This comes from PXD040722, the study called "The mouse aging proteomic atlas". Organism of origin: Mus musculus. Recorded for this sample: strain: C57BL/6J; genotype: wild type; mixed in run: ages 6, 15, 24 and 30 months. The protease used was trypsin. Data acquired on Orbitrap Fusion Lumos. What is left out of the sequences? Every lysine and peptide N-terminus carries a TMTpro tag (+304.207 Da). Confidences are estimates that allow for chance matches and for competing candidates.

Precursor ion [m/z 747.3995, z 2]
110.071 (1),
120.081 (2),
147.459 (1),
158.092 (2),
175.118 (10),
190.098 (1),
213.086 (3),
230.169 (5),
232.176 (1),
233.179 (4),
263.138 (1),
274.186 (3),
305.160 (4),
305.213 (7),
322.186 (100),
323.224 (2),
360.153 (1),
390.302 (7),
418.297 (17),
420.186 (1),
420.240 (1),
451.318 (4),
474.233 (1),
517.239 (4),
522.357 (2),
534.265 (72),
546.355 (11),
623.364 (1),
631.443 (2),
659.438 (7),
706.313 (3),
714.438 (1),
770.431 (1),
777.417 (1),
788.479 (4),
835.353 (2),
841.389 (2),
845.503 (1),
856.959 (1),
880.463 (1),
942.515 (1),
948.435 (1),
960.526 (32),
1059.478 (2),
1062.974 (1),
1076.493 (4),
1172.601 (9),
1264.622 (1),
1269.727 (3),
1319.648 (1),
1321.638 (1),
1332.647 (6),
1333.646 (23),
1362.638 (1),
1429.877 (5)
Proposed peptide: IQIEGDPDFR
Reliability: 0.99
PTMs: only the fixed ones; Molecular formula: C60[13C]7H105N15[15N]2O21; Calculated mass: 1492.7846 Da; Explained intensity: 80%; Backbone bonds with an ion: 8 of 9; From protein: Periostin (Postn, Q62009); Protein positions: 705-714; Protein's organism: Mus musculus; Residues the ladder does not order: P7-D8
Labelled peaks:
175.118,y1
322.186,y2
534.265,y4
706.313,y6
835.353,y7
948.435,y8
1076.493,y9
418.297,b1
546.355,b2
659.438,b3
788.479,b4
845.503,b5
960.526,b6
1172.601,b8
158.092,y1-17
305.160,y2-17
420.186,y3-17
517.239,y4-17
1059.478,y9-17
942.515,b6-18
390.302,a1
631.443,a3
213.086,internal DP
360.153,internal PDF
120.081,immonium F
305.213,whole tag